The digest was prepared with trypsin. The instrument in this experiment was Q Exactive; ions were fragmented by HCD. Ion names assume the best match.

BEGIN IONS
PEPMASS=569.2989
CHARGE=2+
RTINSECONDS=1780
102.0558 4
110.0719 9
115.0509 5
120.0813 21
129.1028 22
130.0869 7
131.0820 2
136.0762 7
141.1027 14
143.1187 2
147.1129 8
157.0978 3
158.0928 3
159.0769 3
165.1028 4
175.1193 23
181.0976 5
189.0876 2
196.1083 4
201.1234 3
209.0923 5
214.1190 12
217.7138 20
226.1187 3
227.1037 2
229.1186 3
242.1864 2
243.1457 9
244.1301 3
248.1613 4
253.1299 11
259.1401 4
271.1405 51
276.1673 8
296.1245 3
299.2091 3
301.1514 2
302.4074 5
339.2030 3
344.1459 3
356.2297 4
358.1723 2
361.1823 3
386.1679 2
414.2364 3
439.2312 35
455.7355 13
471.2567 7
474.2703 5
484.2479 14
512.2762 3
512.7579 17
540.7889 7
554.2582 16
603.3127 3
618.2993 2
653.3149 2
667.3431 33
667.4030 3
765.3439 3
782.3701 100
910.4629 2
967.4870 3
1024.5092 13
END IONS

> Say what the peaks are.
136.0762 -> imm(Y); 158.0928 -> y1-NH3; 175.1193 -> y1; 201.1234 -> internal DL-CO; 229.1186 -> internal DL; 259.1401 -> y2-NH3; 276.1673 -> y2; 339.2030 -> b2-NH3; 344.1459 -> internal DLD; 356.2297 -> b2; 358.1723 -> internal K[+114.0429]D; 439.2312 -> y3; 471.2567 -> b3; 512.7579 -> y7 2+; 554.2582 -> y4; 667.3431 -> y5; 765.3439 -> y6-NH3; 782.3701 -> y6; 1024.5092 -> y7

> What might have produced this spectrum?
1. LK[+114.0429]DLDYTR: very strong, 99%

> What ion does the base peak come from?
The peak at m/z 782.3701 is the ion y6, which here means the last 6 residues (DLDYTR), charge 1+.

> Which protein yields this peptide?
Guanine nucleotide exchange protein SMCR8 (SMCR8, Q8TEV9), residues 199 to 206.

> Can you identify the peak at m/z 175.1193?
At m/z 175.1193: y1, corresponding to the last residue (R), charge 1+.